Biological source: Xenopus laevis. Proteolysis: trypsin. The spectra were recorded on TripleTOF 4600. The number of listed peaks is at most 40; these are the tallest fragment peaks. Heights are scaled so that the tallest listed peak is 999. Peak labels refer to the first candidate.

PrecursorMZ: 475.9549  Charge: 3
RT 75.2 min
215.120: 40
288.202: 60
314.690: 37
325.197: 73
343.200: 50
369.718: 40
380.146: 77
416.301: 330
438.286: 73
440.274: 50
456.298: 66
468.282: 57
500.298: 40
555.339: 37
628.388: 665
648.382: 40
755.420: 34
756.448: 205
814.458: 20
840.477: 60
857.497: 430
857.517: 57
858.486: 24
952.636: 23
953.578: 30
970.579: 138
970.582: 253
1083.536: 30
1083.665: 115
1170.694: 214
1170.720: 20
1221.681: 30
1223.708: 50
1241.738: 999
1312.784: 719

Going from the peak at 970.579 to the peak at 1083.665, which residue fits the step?
A residue mass of 113.084, that of leucine or isoleucine (L/I), matches the observed gap of 113.086.

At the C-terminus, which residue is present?
Lysine, i.e. K.

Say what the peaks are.
| m/z | ion |
|---|---|
| 1241.738 | y11 |
| 1312.784 | y12 |
| 628.388 | y5 |
| 857.497 | y7 |
| 416.301 | y3 |
| 1170.694 | y10 |
| 756.448 | y6 |
| 970.579 | y8 |
| 1083.665 | y9 |
| 325.197 | b4-H2O |
| 840.477 | y7-NH3 |
| 1223.708 | y11-H2O |
| 343.200 | b4 |
| 369.718 | y6-H2O 2+ |
| 648.382 | y12-NH3 2+ |
| 314.690 | y5 2+ |

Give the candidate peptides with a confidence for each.
IAASILTQPDLRK
ID confidence: almost certain